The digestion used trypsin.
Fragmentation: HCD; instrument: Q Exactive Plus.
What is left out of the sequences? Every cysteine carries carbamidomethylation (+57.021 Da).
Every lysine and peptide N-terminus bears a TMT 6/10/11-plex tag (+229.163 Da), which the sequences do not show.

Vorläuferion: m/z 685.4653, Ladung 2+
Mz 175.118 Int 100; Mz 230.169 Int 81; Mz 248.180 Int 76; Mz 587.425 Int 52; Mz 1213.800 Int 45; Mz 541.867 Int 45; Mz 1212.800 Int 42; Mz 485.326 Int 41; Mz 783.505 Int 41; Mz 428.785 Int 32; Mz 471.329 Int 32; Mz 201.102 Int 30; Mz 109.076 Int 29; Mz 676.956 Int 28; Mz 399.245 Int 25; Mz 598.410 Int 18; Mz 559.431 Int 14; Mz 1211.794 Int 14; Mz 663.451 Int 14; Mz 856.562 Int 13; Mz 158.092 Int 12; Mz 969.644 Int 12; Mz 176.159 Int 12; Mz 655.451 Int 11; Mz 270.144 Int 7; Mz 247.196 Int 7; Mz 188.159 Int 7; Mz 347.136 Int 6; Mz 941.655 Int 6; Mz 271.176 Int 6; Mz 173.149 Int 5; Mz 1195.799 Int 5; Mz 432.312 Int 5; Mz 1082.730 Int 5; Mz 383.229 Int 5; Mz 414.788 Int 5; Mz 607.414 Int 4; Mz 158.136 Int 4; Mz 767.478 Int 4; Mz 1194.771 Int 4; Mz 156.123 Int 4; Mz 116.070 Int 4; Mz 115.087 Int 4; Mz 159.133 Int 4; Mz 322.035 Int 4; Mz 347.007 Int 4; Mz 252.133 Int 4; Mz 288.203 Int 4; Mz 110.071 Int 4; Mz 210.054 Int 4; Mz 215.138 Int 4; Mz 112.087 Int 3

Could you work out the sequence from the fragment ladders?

Given a precursor m/z of 685.4653 and a charge of 2+, the neutral mass equals 1368.916 Da.

y series, reading in from the C-terminus, initial value water plus a proton (19.018):
y1 175.118: +156.100 = R
y2 288.203: +113.085 = L/I
y? 783.505: +495.302 = a gap (residues unknown)
MH+ exceeds the last y ion by 586.42, corresponding to K(+229.16) with the terminal +229.16

The b-ion series, read from the N-terminus, with a start of 1.007 (one proton):
b1 587.425: +586.418 = K(+229.16) with the terminal +229.16
b? 856.562: +269.137 = a gap (residues unknown)
b? 969.644: +113.082 = L/I
b? 1082.730: +113.086 = L/I
MH+ less water exceeds the last b ion by 269.18, corresponding to tentatively L/I + R, order unknown

The steps fix K{269.137}LLLR, where a mass stands for residues that they leave open. Each L may be isoleucine.

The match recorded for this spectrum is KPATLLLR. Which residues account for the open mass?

PAT weighs 269.138, for the gap of 269.137.
Whole peptide: calculated 1368.922 Da, measured 1368.916.

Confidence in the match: 0.90
What each peak is:
175.118,y(1)
288.203,y(2)
783.505,y(7)
587.425,b(1)
856.562,b(4)
428.785,b(4)^2+
969.644,b(5)
485.326,b(5)^2+
1082.730,b(6)
541.867,b(6)^2+
598.410,b(7)^2+
158.092,y(1)-17
271.176,y(2)-17
559.431,a(1)
941.655,a(5)
676.956,parent-17^2+
215.138,internal TL
252.133,internal PAT-18
270.144,internal PAT
383.229,internal PATL
112.087,imm(R-17)
230.169,cleaved tag